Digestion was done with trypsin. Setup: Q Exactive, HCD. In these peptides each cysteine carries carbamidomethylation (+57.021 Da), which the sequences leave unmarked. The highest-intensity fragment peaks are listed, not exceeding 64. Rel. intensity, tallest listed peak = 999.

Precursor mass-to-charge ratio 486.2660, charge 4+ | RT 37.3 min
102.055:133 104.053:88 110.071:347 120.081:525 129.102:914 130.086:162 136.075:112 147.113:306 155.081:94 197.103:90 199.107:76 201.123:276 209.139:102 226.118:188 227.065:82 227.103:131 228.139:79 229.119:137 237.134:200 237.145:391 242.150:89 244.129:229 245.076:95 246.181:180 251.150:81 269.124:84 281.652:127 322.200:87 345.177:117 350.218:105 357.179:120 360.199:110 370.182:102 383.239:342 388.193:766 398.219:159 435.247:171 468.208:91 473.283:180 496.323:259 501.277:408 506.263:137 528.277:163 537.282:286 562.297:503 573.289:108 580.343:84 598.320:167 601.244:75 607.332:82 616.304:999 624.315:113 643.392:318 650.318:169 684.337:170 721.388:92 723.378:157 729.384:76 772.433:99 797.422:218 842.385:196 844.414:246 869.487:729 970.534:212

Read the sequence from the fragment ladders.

Given a precursor m/z of 486.2660 and a charge of 4+, the neutral mass equals 1941.035 Da.

y-ion ladder, read starting at the C-terminus, from H2O plus a proton (19.018):
y1 147.113: +128.095 = K
y2 246.181: +99.068 = V
y3 383.239: +137.058 = H
y4 496.323: +113.084 = L/I
y5 643.392: +147.069 = F
y6 772.433: +129.041 = E
y7 869.487: +97.054 = P
y8 970.534: +101.047 = T
What remains between the final y ion and the whole peptide (MH+)? 971.51 = residues not identified by this step

b series (read from the N-terminus; start 1.007, a proton):
b 388.193: +387.186 = residues not identified by this step
b 501.277: +113.084 = L/I
b 616.304: +115.027 = D
b 729.384: +113.080 = L/I
b 844.414: +115.030 = D

Between the cleavages of b 844.414 and y 970.534, by the precursor mass: 128.10 = K

These singly charged ions give only part of the sequence: [387.186]LDLDKTPEFLHVK. Mass does not tell L from I, so L stands for either.

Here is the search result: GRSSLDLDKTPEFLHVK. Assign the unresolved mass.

The gap of 387.186 is GRSS, calculated 387.187.
The peptide's calculated mass is 1941.032 Da.

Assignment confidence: 99%
Explained peaks:
147.11 y1 +K
246.18 y2 +V
383.24 y3 +H
496.32 y4 +L
643.39 y5 +F
322.20 y5^2
772.43 y6 +E
869.49 y7 +P
435.25 y7^2
970.53 y8 +T
607.33 y10^2 +DK
721.39 y12^2 +DL
388.19 b4
501.28 b5 +L
616.30 b6 +D
729.38 b7 +L
844.41 b8 +D
537.28 b10^2 +KT
129.10 y1-H2O
130.09 y1-NH3
598.32 y10-H2O^2
197.10 b2-NH3
370.18 b4-H2O
528.28 b10-H2O^2
360.20 a4
473.28 a5
199.11 int. TP
201.12 int. SL
209.14 int. HV-CO
227.10 int. PE
229.12 int. LD
237.13 int. HV
244.13 int. DK
251.15 int. LH
345.18 int. DKT
350.22 int. LHV
398.22 int. FLH
624.32 int. PEFLH
723.38 int. PEFLHV
102.06 E immonium
110.07 H immonium
120.08 F immonium